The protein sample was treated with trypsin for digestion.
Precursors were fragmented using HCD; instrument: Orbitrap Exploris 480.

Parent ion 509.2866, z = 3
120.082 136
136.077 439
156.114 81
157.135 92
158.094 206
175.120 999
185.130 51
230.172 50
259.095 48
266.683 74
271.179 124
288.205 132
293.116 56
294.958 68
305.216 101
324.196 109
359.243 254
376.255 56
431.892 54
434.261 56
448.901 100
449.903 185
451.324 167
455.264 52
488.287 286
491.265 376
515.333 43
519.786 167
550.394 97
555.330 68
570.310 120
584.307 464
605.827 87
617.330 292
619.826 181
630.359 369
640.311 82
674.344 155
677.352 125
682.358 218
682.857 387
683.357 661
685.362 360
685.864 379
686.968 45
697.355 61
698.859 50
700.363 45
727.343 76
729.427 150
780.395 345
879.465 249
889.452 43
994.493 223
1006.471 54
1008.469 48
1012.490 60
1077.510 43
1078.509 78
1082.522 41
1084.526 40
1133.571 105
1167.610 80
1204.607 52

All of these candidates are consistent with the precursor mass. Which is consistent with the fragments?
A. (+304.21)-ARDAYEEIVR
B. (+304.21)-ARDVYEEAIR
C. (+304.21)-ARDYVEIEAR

Choose B, (+304.21)-ARDVYEEAIR. The counts of b and y ions that match are 6 for A, 16 for B and 10 for C.

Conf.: firm, 99%
Interpreted peaks: {"y1": 175.120, "b7 2+": 584.307, "Y immonium": 136.077, "b3-NH3": 630.359, "y6": 780.395, "y5": 617.330, "y4": 488.287, "y3": 359.243, "y7": 879.465, "y8": 994.493, "y1-NH3": 158.094, "b8 2+": 619.826, "b6 2+": 519.786, "b4-NH3": 729.427, "y2": 288.205, "y2-NH3": 271.179, "b3 2+": 324.196, "y9-NH3": 1133.571, "cleaved tag": 305.216, "internal-AI-CO": 157.135, "b7": 1167.610, "b2 2+": 266.683, "internal-YE": 293.116, "b1": 376.255, "b5 2+": 455.264, "internal-AI": 185.130, "internal-EE": 259.095, "b2-NH3": 515.333}